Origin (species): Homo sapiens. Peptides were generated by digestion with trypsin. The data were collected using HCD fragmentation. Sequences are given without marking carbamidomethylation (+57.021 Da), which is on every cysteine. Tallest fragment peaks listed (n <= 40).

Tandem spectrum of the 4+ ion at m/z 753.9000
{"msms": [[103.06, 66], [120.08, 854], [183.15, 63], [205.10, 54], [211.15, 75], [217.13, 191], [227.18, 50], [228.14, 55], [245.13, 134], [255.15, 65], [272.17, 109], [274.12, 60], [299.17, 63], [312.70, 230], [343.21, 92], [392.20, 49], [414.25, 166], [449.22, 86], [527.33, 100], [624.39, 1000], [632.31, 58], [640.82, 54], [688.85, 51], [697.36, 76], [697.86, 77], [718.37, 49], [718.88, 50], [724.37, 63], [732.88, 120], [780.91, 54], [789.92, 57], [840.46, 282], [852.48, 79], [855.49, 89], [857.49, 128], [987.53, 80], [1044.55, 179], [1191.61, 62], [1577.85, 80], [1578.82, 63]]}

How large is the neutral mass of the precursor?
Applying (m/z − 1.00728) × 4 yields 3011.571 Da.

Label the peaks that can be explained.
120.08 imm(F), 183.15 int. LP-CO, 205.10 int. GF, 211.15 int. LP, 217.13 int. PF-CO, 228.14 int. LN, 245.13 int. PF, 255.15 y2-NH3, 272.17 y2, 299.17 int. NLA, 312.70 y6++, 343.21 y3, 392.20 int. PFF, 414.25 y4, 449.22 int. PFFG, 527.33 y5, 624.39 y6, 632.31 b11-NH3++, 640.82 b11++, 688.85 b12-NH3++, 697.36 b12++, 697.86 b12++ isotope, 718.37 y13++, 718.88 y13++ isotope, 724.37 b13-NH3++, 732.88 b13++, 780.91 b14-NH3++, 840.46 y8, 987.53 y9, 1044.55 y10, 1191.61 y11, 1577.85 b14

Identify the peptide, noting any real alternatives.
QLDSYKNGFLNLALPFFGFSEPLAAPR
Chance of being right: 99%
Lower-ranked matches: none found